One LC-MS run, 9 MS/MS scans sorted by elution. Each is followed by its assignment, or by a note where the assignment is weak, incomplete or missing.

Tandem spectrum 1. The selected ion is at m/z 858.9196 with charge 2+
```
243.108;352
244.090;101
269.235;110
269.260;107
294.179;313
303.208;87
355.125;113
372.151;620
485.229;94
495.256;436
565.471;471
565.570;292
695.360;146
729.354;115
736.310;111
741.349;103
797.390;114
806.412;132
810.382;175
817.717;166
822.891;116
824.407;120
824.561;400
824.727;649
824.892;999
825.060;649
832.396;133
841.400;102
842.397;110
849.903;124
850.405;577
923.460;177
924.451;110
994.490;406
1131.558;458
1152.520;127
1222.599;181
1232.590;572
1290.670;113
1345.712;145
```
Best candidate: NQQ(deam)ITHANNTVSNFK (more likely than not); or NQ(deam)QITHANNTVSNFK (less likely); or N(deam)QQITHANNTVSNFK (less likely)
From protein: Heat shock protein 105 kDa (HSPH1, Q92598)
Assigned peaks (first sequence):
```
243.108;352 <b2>
244.090;101 <?>
269.235;110 <?>
269.260;107 <?>
294.179;313 <y2>
303.208;87 <?>
355.125;113 <b3-17>
372.151;620 <b3>
485.229;94 <b4>
495.256;436 <y4>
565.471;471 <?>
565.570;292 <?>
695.360;146 <y6>
729.354;115 <y13-17^2>
736.310;111 <?>
741.349;103 <?>
797.390;114 <?>
806.412;132 <?>
810.382;175 <?>
817.717;166 <?>
822.891;116 <?>
824.407;120 <?>
824.561;400 <?>
824.727;649 <?>
824.892;999 <?>
825.060;649 <?>
832.396;133 <?>
841.400;102 <?>
842.397;110 <?>
849.903;124 <p-18^2>
850.405;577 <p-17^2>
923.460;177 <y8>
924.451;110 <?>
994.490;406 <y9>
1131.558;458 <y10>
1152.520;127 <?>
1222.599;181 <b11>
1232.590;572 <y11>
1290.670;113 <?>
1345.712;145 <y12>
```

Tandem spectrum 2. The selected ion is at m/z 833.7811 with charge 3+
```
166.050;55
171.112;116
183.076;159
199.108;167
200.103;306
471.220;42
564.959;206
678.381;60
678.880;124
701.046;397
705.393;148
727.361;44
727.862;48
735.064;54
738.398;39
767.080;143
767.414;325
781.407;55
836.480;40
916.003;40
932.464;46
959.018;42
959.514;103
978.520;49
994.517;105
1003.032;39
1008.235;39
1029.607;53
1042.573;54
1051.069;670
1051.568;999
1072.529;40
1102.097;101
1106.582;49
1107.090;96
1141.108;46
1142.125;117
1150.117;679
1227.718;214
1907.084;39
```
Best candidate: AQPTPSSSATQSKPTPVKPNYALK selected as M+1 (highly likely)
From protein: WD repeat-containing protein 5 (WDR5, P61964); Residues the ladder does not order: A1-Q2, P3-T4, P5-S6, S7-A9, T10-K13, P14-T15, P16-K18, P19-N20, Y21-K24
Assigned peaks:
```
166.050;55 <?>
171.112;116 <internal PT-28>
183.076;159 <b2-17>
199.108;167 <internal PT>
200.103;306 <b2>
471.220;42 <?>
564.959;206 <?>
678.381;60 <?>
678.880;124 <?>
701.046;397 <?>
705.393;148 <y6>
727.361;44 <?>
727.862;48 <?>
735.064;54 <?>
738.398;39 <?>
767.080;143 <y22^3>
767.414;325 <y22^3+i>
781.407;55 <?>
836.480;40 <y15^2>
916.003;40 <?>
932.464;46 <?>
959.018;42 <y18^2>
959.514;103 <y18^2+i>
978.520;49 <?>
994.517;105 <b20-17^2>
1003.032;39 <b20^2>
1008.235;39 <?>
1029.607;53 <y9>
1042.573;54 <?>
1051.069;670 <y20^2>
1051.568;999 <y20^2+i>
1072.529;40 <?>
1102.097;101 <?>
1106.582;49 <?>
1107.090;96 <?>
1141.108;46 <y22-18^2>
1142.125;117 <?>
1150.117;679 <y22^2>
1227.718;214 <y11>
1907.084;39 <?>
```

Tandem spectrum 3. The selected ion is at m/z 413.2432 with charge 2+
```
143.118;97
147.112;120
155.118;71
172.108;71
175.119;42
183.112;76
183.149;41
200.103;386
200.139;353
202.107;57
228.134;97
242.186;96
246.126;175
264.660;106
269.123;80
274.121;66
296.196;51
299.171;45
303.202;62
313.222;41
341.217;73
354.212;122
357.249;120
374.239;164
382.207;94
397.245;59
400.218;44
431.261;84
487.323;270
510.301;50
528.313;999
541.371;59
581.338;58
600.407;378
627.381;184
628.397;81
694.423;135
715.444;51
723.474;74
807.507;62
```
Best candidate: (ac)-GVVPGGGLK (almost certain)
From protein: Eukaryotic translation initiation factor 3 subunit J (EIF3J, O75822); Residues the ladder does not order: G1-V2, G6-L8
Assigned peaks:
```
143.118;97 <?>
147.112;120 <y1>
155.118;71 <?>
172.108;71 <?>
175.119;42 <?>
183.112;76 <?>
183.149;41 <?>
200.103;386 <?>
200.139;353 <?>
202.107;57 <?>
228.134;97 <internal GGL>
242.186;96 <y2-18>
246.126;175 <?>
264.660;106 <y6^2>
269.123;80 <internal PGGG>
274.121;66 <?>
296.196;51 <internal VVP>
299.171;45 <?>
303.202;62 <?>
313.222;41 <?>
341.217;73 <?>
354.212;122 <?>
357.249;120 <?>
374.239;164 <y4>
382.207;94 <internal PGGGL>
397.245;59 <?>
400.218;44 <?>
431.261;84 <y5>
487.323;270 <?>
510.301;50 <?>
528.313;999 <y6>
541.371;59 <?>
581.338;58 <?>
600.407;378 <?>
627.381;184 <y7>
628.397;81 <?>
694.423;135 <?>
715.444;51 <?>
723.474;74 <?>
807.507;62 <?>
```

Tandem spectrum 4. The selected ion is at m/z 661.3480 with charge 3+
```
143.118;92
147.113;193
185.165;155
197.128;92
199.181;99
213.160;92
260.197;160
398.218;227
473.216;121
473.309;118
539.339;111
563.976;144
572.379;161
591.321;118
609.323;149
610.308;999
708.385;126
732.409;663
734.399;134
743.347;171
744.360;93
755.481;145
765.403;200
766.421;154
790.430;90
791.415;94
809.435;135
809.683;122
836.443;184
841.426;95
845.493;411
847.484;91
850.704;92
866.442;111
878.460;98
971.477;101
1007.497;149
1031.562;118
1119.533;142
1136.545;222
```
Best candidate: IFHPNVGANGEIC(cam)VNVLK selected as M+1 (highly likely)
From protein: Ubiquitin-conjugating enzyme E2 S (UBE2S, Q16763); Residues the ladder does not order: I1-H3, P4-N5, N15-V16
Assigned peaks:
```
143.118;92 <?>
147.113;193 <y1>
185.165;155 <internal VL-28>
197.128;92 <?>
199.181;99 <?>
213.160;92 <internal VL>
260.197;160 <y2>
398.218;227 <b3>
473.216;121 <internal C(cam)VNV>
473.309;118 <y4>
539.339;111 <?>
563.976;144 <?>
572.379;161 <y5>
591.321;118 <?>
609.323;149 <b5>
610.308;999 <?>
708.385;126 <b6>
732.409;663 <y6>
734.399;134 <?>
743.347;171 <?>
744.360;93 <?>
755.481;145 <?>
765.403;200 <b7>
766.421;154 <?>
790.430;90 <?>
791.415;94 <?>
809.435;135 <?>
809.683;122 <?>
836.443;184 <b8>
841.426;95 <?>
845.493;411 <y7>
847.484;91 <?>
850.704;92 <?>
866.442;111 <?>
878.460;98 <?>
971.477;101 <?>
1007.497;149 <b10>
1031.562;118 <y9>
1119.533;142 <b11-17>
1136.545;222 <b11>
```

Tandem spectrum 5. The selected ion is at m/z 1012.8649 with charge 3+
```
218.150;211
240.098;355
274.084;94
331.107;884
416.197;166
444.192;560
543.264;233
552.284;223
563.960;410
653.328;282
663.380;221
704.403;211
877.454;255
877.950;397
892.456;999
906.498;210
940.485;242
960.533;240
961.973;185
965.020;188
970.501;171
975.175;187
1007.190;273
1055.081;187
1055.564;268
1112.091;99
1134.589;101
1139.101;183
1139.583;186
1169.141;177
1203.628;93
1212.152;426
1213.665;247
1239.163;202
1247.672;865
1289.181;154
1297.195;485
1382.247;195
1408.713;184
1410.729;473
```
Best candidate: (ac)-AC(cam)GLVASNLNLKPGEC(cam)LRVRGEVAPDAK (highly likely)
From protein: Galectin-1 (LGALS1, P09382); Residues the ladder does not order: S7-K12, P13-D26, A27-K28
Assigned peaks:
```
218.150;211 <y2>
240.098;355 <?>
274.084;94 <b2>
331.107;884 <b3>
416.197;166 <a4>
444.192;560 <b4>
543.264;233 <b5>
552.284;223 <?>
563.960;410 <?>
653.328;282 <?>
663.380;221 <?>
704.403;211 <?>
877.454;255 <y16^2>
877.950;397 <y16^2+i>
892.456;999 <?>
906.498;210 <?>
940.485;242 <?>
960.533;240 <?>
961.973;185 <?>
965.020;188 <?>
970.501;171 <?>
975.175;187 <y27^3>
1007.190;273 <p-17^3>
1055.081;187 <?>
1055.564;268 <?>
1112.091;99 <?>
1134.589;101 <?>
1139.101;183 <?>
1139.583;186 <?>
1169.141;177 <?>
1203.628;93 <y22-17^2>
1212.152;426 <y22^2>
1213.665;247 <?>
1239.163;202 <y23-17^2>
1247.672;865 <y23^2>
1289.181;154 <?>
1297.195;485 <y24^2>
1382.247;195 <y26^2>
1408.713;184 <?>
1410.729;473 <?>
```

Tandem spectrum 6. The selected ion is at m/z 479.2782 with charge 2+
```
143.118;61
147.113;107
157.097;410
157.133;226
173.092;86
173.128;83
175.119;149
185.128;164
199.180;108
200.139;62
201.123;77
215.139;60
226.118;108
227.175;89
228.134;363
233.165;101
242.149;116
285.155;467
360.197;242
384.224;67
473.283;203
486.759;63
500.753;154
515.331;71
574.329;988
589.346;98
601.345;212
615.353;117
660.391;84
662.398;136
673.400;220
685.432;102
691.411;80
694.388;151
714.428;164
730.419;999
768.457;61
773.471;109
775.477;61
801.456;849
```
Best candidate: (carb)-LAGVTLGQR (almost certain)
From protein: DNA (cytosine-5)-methyltransferase 1 (DNMT1, P26358); Residues the ladder does not order: G7-Q8
Assigned peaks:
```
143.118;61 <?>
147.113;107 <?>
157.097;410 <b1>
157.133;226 <?>
173.092;86 <?>
173.128;83 <internal VT-28>
175.119;149 <y1>
185.128;164 <?>
199.180;108 <?>
200.139;62 <a2>
201.123;77 <internal VT>
215.139;60 <internal TL>
226.118;108 <?>
227.175;89 <?>
228.134;363 <b2>
233.165;101 <?>
242.149;116 <?>
285.155;467 <b3>
360.197;242 <y3>
384.224;67 <b4>
473.283;203 <y4>
486.759;63 <?>
500.753;154 <?>
515.331;71 <?>
574.329;988 <y5>
589.346;98 <?>
601.345;212 <?>
615.353;117 <?>
660.391;84 <?>
662.398;136 <?>
673.400;220 <y6>
685.432;102 <?>
691.411;80 <?>
694.388;151 <?>
714.428;164 <?>
730.419;999 <y7>
768.457;61 <?>
773.471;109 <?>
775.477;61 <?>
801.456;849 <y8>
```

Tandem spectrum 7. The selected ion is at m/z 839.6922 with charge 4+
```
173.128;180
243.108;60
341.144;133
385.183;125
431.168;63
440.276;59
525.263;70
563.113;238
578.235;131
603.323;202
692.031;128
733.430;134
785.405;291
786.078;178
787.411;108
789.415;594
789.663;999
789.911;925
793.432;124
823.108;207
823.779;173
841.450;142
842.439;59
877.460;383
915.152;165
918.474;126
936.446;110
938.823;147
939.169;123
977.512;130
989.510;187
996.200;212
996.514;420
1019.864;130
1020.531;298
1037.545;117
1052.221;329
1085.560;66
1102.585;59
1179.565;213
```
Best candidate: SLPAGDALYLSFNPPQPSRGTDRLDLPVTTR selected as M+1 (highly likely)
From protein: Rho guanine nucleotide exchange factor 2 (ARHGEF2, Q92974); Residues the ladder does not order: S1-L2, G5-D6, S11-T21, D22-R31
Assigned peaks:
```
173.128;180 <a2>
243.108;60 <?>
341.144;133 <internal PAGD>
385.183;125 <?>
431.168;63 <?>
440.276;59 <?>
525.263;70 <internal PAGDAL>
563.113;238 <?>
578.235;131 <?>
603.323;202 <?>
692.031;128 <?>
733.430;134 <?>
785.405;291 <y21^3>
786.078;178 <?>
787.411;108 <?>
789.415;594 <y29^4>
789.663;999 <y29^4+i>
789.911;925 <y29^4+2i>
793.432;124 <?>
823.108;207 <y22^3>
823.779;173 <?>
841.450;142 <?>
842.439;59 <?>
877.460;383 <y23^3>
915.152;165 <y24^3>
918.474;126 <?>
936.446;110 <?>
938.823;147 <y25^3>
939.169;123 <?>
977.512;130 <?>
989.510;187 <?>
996.200;212 <y27^3>
996.514;420 <?>
1019.864;130 <y28^3>
1020.531;298 <?>
1037.545;117 <?>
1052.221;329 <y29^3>
1085.560;66 <b21^2>
1102.585;59 <?>
1179.565;213 <?>
```

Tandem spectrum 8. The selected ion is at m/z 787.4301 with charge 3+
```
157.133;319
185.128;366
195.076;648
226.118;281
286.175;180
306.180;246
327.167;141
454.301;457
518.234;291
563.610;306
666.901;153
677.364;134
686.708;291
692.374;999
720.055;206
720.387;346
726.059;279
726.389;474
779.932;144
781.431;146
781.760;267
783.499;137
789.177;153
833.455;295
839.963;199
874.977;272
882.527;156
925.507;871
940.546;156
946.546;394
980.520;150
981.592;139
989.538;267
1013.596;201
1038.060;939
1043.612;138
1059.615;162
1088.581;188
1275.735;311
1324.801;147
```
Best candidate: ALTPQTAETDAIRFLVGTQSLK (highly likely)
From protein: EARP and GARP complex-interacting protein 1 (EIPR1, Q53HC9); Residues the ladder does not order: A1-L2, A7-D10, A11-K22
Assigned peaks:
```
157.133;319 <a2>
185.128;366 <b2>
195.076;648 <?>
226.118;281 <?>
286.175;180 <b3>
306.180;246 <?>
327.167;141 <internal TPQ>
454.301;457 <?>
518.234;291 <?>
563.610;306 <?>
666.901;153 <y12^2>
677.364;134 <?>
686.708;291 <?>
692.374;999 <y19^3>
720.055;206 <?>
720.387;346 <?>
726.059;279 <y20^3>
726.389;474 <y20^3+i>
779.932;144 <?>
781.431;146 <p-18^3>
781.760;267 <p-17^3>
783.499;137 <?>
789.177;153 <?>
833.455;295 <?>
839.963;199 <?>
874.977;272 <y16^2>
882.527;156 <?>
925.507;871 <y17^2>
940.546;156 <?>
946.546;394 <?>
980.520;150 <y18-18^2>
981.592;139 <?>
989.538;267 <y18^2>
1013.596;201 <?>
1038.060;939 <y19^2>
1043.612;138 <?>
1059.615;162 <?>
1088.581;188 <y20^2>
1275.735;311 <?>
1324.801;147 <?>
```

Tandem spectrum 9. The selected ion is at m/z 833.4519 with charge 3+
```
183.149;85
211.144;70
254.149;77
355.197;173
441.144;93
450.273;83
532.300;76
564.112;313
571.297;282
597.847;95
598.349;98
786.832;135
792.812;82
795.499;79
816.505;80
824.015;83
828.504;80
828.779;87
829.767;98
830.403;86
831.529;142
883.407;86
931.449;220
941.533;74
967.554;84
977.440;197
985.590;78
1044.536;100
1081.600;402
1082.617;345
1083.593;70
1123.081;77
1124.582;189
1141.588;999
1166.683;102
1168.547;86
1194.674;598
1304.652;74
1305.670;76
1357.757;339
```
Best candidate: (carb)-PLTLERTINLYPLTNYTFGTK (highly likely)
From protein: Cleavage and polyadenylation specificity factor subunit 5 (NUDT21, O43809); Residues the ladder does not order: P1-L2, L4-I8, N15-K21
Assigned peaks:
```
183.149;85 <internal PL-28>
211.144;70 <internal PL>
254.149;77 <b2>
355.197;173 <b3>
441.144;93 <?>
450.273;83 <b4-18>
532.300;76 <b9-18^2>
564.112;313 <?>
571.297;282 <y10^2>
597.847;95 <b10^2>
598.349;98 <b10^2+i>
786.832;135 <?>
792.812;82 <?>
795.499;79 <?>
816.505;80 <?>
824.015;83 <?>
828.504;80 <?>
828.779;87 <?>
829.767;98 <?>
830.403;86 <y7>
831.529;142 <?>
883.407;86 <?>
931.449;220 <y8>
941.533;74 <?>
967.554;84 <b8>
977.440;197 <?>
985.590;78 <?>
1044.536;100 <y9>
1081.600;402 <b9>
1082.617;345 <?>
1083.593;70 <?>
1123.081;77 <?>
1124.582;189 <?>
1141.588;999 <y10>
1166.683;102 <a10>
1168.547;86 <?>
1194.674;598 <b10>
1304.652;74 <y11>
1305.670;76 <?>
1357.757;339 <b11>
```

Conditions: The sample was sourced from Homo sapiens. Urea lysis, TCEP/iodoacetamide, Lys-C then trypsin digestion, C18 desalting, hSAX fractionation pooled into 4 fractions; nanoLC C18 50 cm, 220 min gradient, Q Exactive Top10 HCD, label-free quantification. Experimental condition: strain: NB4; material: cells; medium: RPMI-1640; method: label-free nanoLC-MS/MS, Q Exactive, Top10 HCD. Digestion enzyme: trypsin. The experiment used HCD for fragmentation.